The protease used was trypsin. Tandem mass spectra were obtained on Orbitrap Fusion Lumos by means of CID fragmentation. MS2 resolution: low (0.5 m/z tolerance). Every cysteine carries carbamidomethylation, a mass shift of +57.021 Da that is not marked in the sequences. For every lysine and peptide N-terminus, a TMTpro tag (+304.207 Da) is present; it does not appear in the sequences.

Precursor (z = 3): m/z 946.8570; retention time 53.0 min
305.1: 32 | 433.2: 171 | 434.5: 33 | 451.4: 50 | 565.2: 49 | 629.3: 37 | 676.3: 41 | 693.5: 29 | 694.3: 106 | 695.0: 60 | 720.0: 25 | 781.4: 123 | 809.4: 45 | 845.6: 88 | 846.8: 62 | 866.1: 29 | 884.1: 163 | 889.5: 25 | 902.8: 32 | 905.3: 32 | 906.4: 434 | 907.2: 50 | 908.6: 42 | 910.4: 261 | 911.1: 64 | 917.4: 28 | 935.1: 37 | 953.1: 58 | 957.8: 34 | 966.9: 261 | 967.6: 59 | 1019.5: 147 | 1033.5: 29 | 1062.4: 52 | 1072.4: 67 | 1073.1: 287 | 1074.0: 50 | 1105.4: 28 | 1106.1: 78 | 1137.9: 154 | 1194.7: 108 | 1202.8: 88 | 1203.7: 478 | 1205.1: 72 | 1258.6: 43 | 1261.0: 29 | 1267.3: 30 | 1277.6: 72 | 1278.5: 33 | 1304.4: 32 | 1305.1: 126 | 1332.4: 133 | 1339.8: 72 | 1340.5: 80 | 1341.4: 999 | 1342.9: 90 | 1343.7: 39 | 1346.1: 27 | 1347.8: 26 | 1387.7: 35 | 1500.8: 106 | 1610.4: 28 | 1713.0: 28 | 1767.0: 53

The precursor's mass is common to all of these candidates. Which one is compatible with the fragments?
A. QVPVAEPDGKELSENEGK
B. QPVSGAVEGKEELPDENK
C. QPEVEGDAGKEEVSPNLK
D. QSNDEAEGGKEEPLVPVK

Choice B, QPVSGAVEGKEELPDENK. For the b and y ions, the match counts are 8 for A, 23 for B, 5 for C and 4 for D.

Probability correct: 0.99
Fragment ions: y1 = 451.4 | y3 = 694.3 | y4 = 809.4 | y5 = 906.4 | y6 = 1019.5 | y8 = 1277.6 | y10 = 1767.0 | y10++ = 884.1 | y13++ = 1033.5 | y15++ = 1106.1 | y17++ = 1203.7 | b1 = 433.2 | b3 = 629.3 | b10++ = 781.4 | b12++ = 910.4 | b13++ = 966.9 | b15++ = 1073.1 | b16++ = 1137.9 | y3-H2O = 676.3 | b17++ or y17-H2O++ = 1194.7 | y8 iso1 = 1278.5